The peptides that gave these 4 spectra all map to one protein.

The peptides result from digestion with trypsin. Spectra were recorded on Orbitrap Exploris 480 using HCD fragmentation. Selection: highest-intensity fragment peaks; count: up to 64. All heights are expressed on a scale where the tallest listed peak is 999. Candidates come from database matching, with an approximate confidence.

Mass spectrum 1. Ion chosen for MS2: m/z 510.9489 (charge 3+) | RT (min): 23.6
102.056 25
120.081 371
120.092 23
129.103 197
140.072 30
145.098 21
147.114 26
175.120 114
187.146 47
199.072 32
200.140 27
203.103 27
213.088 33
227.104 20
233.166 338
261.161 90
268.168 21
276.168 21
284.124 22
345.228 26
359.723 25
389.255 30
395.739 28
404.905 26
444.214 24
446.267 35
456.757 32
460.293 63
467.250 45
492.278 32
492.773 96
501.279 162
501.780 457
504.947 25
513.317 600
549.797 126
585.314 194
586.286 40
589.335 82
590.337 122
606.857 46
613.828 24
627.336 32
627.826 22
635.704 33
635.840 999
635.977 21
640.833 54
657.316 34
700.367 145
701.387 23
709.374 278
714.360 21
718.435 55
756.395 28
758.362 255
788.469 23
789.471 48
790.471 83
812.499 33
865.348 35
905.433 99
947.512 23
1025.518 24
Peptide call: LFTAWRQDPAVAR, probability 99%
Explained peaks: 175.120 y1 | 345.228 y3 | 513.317 y5 | 456.757 y8(2+) | 549.797 y9(2+) | 585.314 y10(2+) | 635.840 y11(2+) | 709.374 y12(2+) | 261.161 b2 | 700.367 y12-H2O(2+) | 233.166 a2 | 504.947 p-H2O(3+) | 213.088 internal-DP | 268.168 internal-PAV | 284.124 internal-DPA | 120.081 Imm-F

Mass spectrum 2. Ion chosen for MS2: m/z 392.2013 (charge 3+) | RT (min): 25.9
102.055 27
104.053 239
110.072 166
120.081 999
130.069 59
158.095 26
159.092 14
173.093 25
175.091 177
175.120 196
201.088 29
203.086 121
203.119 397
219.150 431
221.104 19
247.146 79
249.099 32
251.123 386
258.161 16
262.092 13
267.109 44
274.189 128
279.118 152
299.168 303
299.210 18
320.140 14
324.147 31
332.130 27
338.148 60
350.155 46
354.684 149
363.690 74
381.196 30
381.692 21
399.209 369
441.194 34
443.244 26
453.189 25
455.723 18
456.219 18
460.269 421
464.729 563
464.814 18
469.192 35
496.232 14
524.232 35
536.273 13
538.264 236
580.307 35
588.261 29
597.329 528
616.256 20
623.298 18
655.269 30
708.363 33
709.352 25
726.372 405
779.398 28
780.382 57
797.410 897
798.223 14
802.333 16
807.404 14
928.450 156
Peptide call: VFMAEHWVR, probability 99%
Explained peaks: 175.120 y1 | 274.189 y2 | 460.269 y3 | 597.329 y4 | 299.168 y4(2+) | 726.372 y5 | 363.690 y5(2+) | 797.410 y6 | 399.209 y6(2+) | 928.450 y7 | 464.729 y7(2+) | 538.264 y8(2+) | 247.146 b2 | 158.095 y1-NH3 | 443.244 y3-NH3 | 580.307 y4-NH3 | 708.363 y5-H2O | 709.352 y5-NH3 | 354.684 y5-H2O(2+) | 779.398 y6-H2O | 780.382 y6-NH3 | 455.723 y7-H2O(2+) | 456.219 y7-NH3(2+) | 219.150 a2 | 173.093 internal-AE-CO | 175.091 internal-MA-CO | 201.088 internal-AE | 203.086 internal-MA | 249.099 internal-EH-H2O | 251.123 internal-FM-CO | 267.109 internal-EH | 279.118 internal-FM | 320.140 internal-AEH-H2O | 324.147 internal-HW | 332.130 internal-MAE | 338.148 internal-AEH | 350.155 internal-FMA | 453.189 internal-EHW | 469.192 internal-MAEH | 524.232 internal-AEHW | 102.055 Imm-E | 104.053 Imm-M | 110.072 Imm-H | 120.081 Imm-F | 159.092 Imm-W

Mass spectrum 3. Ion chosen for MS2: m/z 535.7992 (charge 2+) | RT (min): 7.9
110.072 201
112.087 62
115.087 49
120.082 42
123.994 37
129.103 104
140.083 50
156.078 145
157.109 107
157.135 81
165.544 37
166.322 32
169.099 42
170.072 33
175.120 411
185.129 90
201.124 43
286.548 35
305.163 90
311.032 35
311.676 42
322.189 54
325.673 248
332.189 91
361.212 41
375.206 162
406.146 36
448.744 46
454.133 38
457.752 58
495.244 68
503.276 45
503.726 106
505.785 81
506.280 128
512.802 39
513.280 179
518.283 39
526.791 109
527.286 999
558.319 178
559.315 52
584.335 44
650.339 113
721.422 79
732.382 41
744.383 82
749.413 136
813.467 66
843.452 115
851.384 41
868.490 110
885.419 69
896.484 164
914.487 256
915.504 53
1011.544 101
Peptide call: RAVGEHVFR, probability 99%
Explained peaks: 175.120 y1 | 322.189 y2 | 558.319 y4 | 744.383 y6 | 843.452 y7 | 914.487 y8 | 457.752 y8(2+) | 513.280 b5 | 650.339 b6 | 325.673 b6(2+) | 749.413 b7 | 375.206 b7(2+) | 896.484 b8 | 448.744 b8(2+) | 157.109 y1-H2O | 305.163 y2-NH3 | 732.382 b7-NH3 | 526.791 p-H2O(2+) | 527.286 p-NH3(2+) | 110.072 Imm-H | 112.087 Imm-R-NH3 | 120.082 Imm-F

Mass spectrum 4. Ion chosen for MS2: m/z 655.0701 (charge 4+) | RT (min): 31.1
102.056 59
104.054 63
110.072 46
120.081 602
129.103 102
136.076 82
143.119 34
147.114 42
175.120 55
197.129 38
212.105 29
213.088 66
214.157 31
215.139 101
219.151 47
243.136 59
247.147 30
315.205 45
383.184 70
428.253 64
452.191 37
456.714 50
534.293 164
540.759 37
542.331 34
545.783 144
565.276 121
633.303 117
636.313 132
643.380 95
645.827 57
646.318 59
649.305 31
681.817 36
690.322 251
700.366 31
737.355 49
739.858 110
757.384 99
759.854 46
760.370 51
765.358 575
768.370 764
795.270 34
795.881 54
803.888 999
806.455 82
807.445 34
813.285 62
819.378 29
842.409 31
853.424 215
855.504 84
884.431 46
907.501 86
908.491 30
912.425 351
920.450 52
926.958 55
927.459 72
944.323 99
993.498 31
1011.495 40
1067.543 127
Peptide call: AHDAGLAEFVAGVNGQSIDMESSRR, probability 99%
Explained peaks: 175.120 y1 | 540.759 y9(2+) | 633.303 y11(2+) | 690.322 y12(2+) | 739.858 y13(2+) | 768.370 y14(2+) | 803.888 y15(2+) | 853.424 y16(2+) | 452.191 b5 | 565.276 b6 | 636.313 b7 | 765.358 b8 | 383.184 b8(2+) | 912.425 b9 | 456.714 b9(2+) | 1011.495 b10 | 926.958 b19(2+) | 681.817 y12-NH3(2+) | 759.854 y14-NH3(2+) | 760.370 b16-H2O(2+) | 884.431 a9 | 219.151 internal-FV-CO | 247.147 internal-FV | 102.056 Imm-E | 104.054 Imm-M | 110.072 Imm-H | 120.081 Imm-F | 927.459 b19(2+) M+1

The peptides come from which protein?
Uncharacterized protein (C3Y92_19315, A0A4P6HPN7, Solidesulfovibrio carbinolicus).

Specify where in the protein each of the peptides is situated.
VFMAEHWVR (14-22), AHDAGLAEFVAGVNGQSIDMESSRR (47-71), RAVGEHVFR (71-79), LFTAWRQDPAVAR (131-143).

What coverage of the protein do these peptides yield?
55 of 163 residues covered (34%).